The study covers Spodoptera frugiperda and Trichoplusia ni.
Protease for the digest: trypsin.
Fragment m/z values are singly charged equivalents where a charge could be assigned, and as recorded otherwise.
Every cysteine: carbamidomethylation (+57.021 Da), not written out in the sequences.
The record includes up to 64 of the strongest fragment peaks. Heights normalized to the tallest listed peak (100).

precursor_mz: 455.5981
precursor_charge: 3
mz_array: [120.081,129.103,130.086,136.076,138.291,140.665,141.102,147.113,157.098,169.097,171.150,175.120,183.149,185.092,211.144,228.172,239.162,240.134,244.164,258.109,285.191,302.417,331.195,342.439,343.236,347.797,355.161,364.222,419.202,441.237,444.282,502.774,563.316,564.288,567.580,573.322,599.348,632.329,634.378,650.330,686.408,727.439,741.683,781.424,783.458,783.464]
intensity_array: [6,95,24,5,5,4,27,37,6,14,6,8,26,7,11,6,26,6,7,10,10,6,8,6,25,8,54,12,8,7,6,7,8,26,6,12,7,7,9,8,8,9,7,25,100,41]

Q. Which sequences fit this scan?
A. PAADVKPIETPVK, firm, 99%

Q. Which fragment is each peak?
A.
  129.103 y1-H2O
  355.161 b4
  783.464 y7
  147.113 y1
  141.102 a2
  343.236 y3
  130.086 y1-NH3
  169.097 b2
  573.322 y5
  258.109 internal AAD
  686.408 y6
  441.237 internal PIET
  502.774 b10-H2O²⁺
  240.134 b3
  444.282 y4
  228.172 y2-H2O

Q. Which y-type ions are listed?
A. y1, y3, y4, y5, y6 and y7.

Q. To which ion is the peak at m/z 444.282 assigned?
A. The m/z 444.282 peak is y4, meaning the last 4 residues (TPVK), charge 1+.

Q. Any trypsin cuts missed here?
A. No, none.